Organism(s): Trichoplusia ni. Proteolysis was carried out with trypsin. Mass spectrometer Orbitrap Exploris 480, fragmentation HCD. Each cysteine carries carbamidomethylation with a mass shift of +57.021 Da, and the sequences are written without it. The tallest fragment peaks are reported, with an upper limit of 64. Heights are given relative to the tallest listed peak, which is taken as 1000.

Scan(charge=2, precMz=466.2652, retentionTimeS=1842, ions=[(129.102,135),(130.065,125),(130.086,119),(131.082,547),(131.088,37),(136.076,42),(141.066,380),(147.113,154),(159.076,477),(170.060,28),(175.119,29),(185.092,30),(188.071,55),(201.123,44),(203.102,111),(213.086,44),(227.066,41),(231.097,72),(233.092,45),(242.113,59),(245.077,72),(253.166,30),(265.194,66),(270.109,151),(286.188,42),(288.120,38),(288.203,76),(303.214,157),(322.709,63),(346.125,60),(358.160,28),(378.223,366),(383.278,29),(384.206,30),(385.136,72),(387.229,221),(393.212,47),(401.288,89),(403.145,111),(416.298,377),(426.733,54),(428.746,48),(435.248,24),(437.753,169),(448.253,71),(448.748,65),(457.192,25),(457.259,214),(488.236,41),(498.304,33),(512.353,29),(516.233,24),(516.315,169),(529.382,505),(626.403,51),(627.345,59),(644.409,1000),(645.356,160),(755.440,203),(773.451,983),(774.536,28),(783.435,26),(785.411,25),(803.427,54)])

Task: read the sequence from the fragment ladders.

In neutral form, the 2+ precursor at m/z 466.2652 has a mass of 930.516 Da.

y ions read from the C-terminal end; the starting point is water plus a proton (19.018):
y1 147.113: +128.095 = K
y2 303.214: +156.101 = R
y3 416.298: +113.084 = L/I
y4 529.382: +113.084 = L/I
y5 644.409: +115.027 = D
y6 773.451: +129.042 = E
The last y ion falls 158.07 short of MH+, which corresponds to a gap, perhaps A + S, or G + T

b series read N-terminus first; origin at a proton (1.007):
b2 159.076: +158.069 = a gap, perhaps A + S, or G + T
b3 288.120: +129.044 = E
b4 403.145: +115.025 = D
b5 516.233: +113.088 = L/I
b7 785.411: +269.178 = a gap, perhaps L/I + R
Between the last b ion and the whole peptide (MH+ - H2O): 128.10 = K

Result: [158.069 Da]EDLLRK, incomplete where a mass is shown. Read L as L or I.

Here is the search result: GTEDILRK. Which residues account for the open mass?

158.069 = GT (calculated 158.069)
Total: 930.513 Da calculated, 930.516 Da from the precursor.

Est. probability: 99%
Assignments:
* 129.10 = y1-H2O+
* 130.09 = y1-NH3+
* 131.08 = a2+
* 141.07 = b2-H2O+
* 147.11 = y1+
* 159.08 = b2+
* 203.10 = internal TE-CO
* 213.09 = internal TE-H2O
* 227.07 = internal ED-H2O
* 231.10 = internal TE
* 245.08 = internal ED
* 265.19 = y4++
* 270.11 = b3-H2O+
* 286.19 = y2-NH3+
* 288.12 = b3+
* 303.21 = y2+
* 322.71 = y5++
* 346.13 = internal TED
* 358.16 = internal EDI
* 378.22 = y6-H2O++
* 383.28 = internal ILR
* 384.21 = b7-H2O++
* 385.14 = b4-H2O+
* 387.23 = y6++
* 393.21 = b7++
* 403.15 = b4+
* 416.30 = y3+
* 428.75 = y7-H2O++
* 437.75 = y7++
* 457.26 = prec-H2O++
* 488.24 = a5+
* 498.30 = internal DILR
* 512.35 = y4-NH3+
* 516.23 = b5+
* 529.38 = y4+
* 626.40 = y5-H2O+
* 644.41 = y5+
* 755.44 = y6-H2O+
* 773.45 = y6+
* 785.41 = b7+